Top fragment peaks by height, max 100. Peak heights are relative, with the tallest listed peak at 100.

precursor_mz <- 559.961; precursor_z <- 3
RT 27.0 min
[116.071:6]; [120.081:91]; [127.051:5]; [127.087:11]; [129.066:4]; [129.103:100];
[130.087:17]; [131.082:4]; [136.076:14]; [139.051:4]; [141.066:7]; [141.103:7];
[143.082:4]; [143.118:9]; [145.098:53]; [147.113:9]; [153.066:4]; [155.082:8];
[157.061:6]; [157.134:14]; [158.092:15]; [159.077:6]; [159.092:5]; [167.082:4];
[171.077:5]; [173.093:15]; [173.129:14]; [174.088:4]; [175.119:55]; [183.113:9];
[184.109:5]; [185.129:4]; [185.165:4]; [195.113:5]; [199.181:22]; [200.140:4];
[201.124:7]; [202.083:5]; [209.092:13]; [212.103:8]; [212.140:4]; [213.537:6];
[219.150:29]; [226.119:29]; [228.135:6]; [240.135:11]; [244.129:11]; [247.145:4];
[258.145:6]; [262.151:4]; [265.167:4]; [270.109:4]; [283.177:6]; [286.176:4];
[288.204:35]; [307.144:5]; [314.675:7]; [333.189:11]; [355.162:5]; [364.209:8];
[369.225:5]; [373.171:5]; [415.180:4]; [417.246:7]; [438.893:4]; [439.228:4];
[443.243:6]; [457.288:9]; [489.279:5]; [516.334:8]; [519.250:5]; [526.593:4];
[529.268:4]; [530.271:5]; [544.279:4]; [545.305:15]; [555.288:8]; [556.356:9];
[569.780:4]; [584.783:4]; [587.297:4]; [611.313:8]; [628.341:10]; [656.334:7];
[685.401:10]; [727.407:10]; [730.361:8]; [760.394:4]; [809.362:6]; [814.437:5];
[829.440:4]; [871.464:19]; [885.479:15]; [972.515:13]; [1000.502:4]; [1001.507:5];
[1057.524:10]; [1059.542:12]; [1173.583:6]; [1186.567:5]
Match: AATERVVSAM(ox)DTVRR
Assignment confidence: 99%
Chemical formula: C67H120N24O24S | Matched intensity: 19% | Bond coverage: 9 of 14 | Observed mass: 1676.861 Da
Peaks accounted for: {"b2+": 143.082, "y1-NH3+": 158.092, "y1+": 175.119, "b3-H2O+": 226.119, "b3+": 244.129, "b6++": 314.675, "b4-H2O+": 355.162, "b7++": 364.209, "b4+": 373.171, "b9++": 443.243, "b5+": 529.268, "b6-NH3+": 611.313, "b6+": 628.341, "b7+": 727.407, "b8+": 814.437, "b9+": 885.479}

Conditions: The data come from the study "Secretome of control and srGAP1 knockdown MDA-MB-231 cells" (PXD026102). Derived from Homo sapiens. Sample conditions: strain: MDA-MB-231; material: conditioned medium (secretome); health: breast cancer; time: 48 h conditioning. Protease used: trypsin. Instrument | Q Exactive HF.